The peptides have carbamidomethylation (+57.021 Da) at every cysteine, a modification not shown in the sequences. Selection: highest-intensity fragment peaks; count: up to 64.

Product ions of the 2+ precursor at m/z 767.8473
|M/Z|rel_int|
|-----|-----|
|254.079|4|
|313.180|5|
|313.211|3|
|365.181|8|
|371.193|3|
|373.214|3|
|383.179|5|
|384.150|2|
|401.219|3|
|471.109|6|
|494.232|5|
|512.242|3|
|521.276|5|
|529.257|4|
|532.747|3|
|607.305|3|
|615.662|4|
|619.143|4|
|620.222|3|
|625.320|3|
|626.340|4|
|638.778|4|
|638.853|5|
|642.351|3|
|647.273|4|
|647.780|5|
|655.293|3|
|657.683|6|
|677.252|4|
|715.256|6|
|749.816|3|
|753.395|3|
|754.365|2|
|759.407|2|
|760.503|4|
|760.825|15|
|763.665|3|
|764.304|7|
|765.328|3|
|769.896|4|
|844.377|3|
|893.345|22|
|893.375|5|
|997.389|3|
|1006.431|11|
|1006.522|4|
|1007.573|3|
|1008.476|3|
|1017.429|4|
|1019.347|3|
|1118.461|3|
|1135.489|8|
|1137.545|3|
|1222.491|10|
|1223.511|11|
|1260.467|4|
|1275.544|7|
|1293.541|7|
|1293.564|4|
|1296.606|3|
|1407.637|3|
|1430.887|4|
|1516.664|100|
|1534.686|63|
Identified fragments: [(1534.69, "parent"), (893.35, "y6"), (1006.43, "y7"), (1222.49, "y9"), (1135.49, "y8"), (1275.54, "y10-H2O"), (1293.54, "y10"), (764.30, "y5"), (647.78, "y10++ iso1"), (521.28, "y4"), (1260.47, "b10"), (529.26, "b5"), (619.14, "internal-EY[+79.9663]DM"), (647.27, "y10++"), (512.24, "b5-NH3"), (997.39, "b8-NH3"), (625.32, "b6-NH3"), (1118.46, "y8-NH3"), (642.35, "b6"), (754.37, "b7-NH3")]
Leading candidate: QLASELEY[+79.9663]DMKK
Probability: 0.99
Runners-up: none
Modified residues: phosphorylation on Y8
Elemental formula: C63H104N15O25PS
Theoretical neutral mass: 1533.6786 Da
Mass error: +0.9 ppm
Intensity explained: 38%
Bond coverage: 8 of 11
From protein: Condensin-2 complex subunit D3 (NCAPD3, P42695)
Residues: 1247-1258
Neutral mass: 1533.680 Da

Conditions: The sample originates from Homo sapiens. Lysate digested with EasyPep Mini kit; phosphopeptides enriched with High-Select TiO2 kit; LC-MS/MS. Experimental condition: strain: HEK293T; material: cell lysate; extract: TiO2 phosphopeptide enrichment. Digestion: trypsin.